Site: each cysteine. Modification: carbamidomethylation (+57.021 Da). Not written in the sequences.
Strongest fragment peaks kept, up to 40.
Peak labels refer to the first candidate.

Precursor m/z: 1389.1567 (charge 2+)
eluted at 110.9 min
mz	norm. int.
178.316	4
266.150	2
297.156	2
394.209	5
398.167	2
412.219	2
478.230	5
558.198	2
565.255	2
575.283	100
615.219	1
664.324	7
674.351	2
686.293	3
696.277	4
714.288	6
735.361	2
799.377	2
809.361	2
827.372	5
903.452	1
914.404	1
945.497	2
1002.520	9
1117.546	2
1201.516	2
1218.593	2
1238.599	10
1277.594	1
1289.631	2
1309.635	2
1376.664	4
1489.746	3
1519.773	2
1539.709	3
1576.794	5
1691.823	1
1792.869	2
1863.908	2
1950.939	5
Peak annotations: int PPA = 266.150; int PAQ = 297.156; int PPAQ = 394.209; b5 = 398.167; y4 = 478.230; b6 = 558.198; int PCHGL = 565.255; y5 = 575.283; b7 = 615.219; int PCHGLV = 664.324; y6 = 674.351; a8 = 686.293; b8-18 = 696.277; b8 = 714.288; a9 = 799.377; b9-18 = 809.361; b9 = 827.372; b10 = 914.404; b13 = 1201.516; y11 = 1238.599; y12 = 1309.635; y14 = 1519.773; b17 = 1539.709; y15 = 1576.794; y16 = 1691.823; y17 = 1792.869; y18 = 1863.908; y19 = 1950.939
Peptide matches:
* GGPDACGVISATDGPLAPCHGLVPPAQY [high]
Chemical formula: C120H185N33O39S2 | Monoisotopic mass: 2776.2949 Da | Bonds covered: 15 of 27 | Protein: IgGFc-binding protein (FCGBP, Q9Y6R7) | Organism: Homo sapiens | Precursor neutral mass: 2776.299 Da | Stretches of unproven order: G1-A5, P15-L16, P18-L22, P25-Y28

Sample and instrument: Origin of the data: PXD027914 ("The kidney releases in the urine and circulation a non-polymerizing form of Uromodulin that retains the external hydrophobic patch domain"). Origin (species): Homo sapiens. The sample: method: Orbitrap Fusion Lumos, chymotrypsin digest, EThcD. The digestion used chymotrypsin. Ion dissociation was performed by HCD.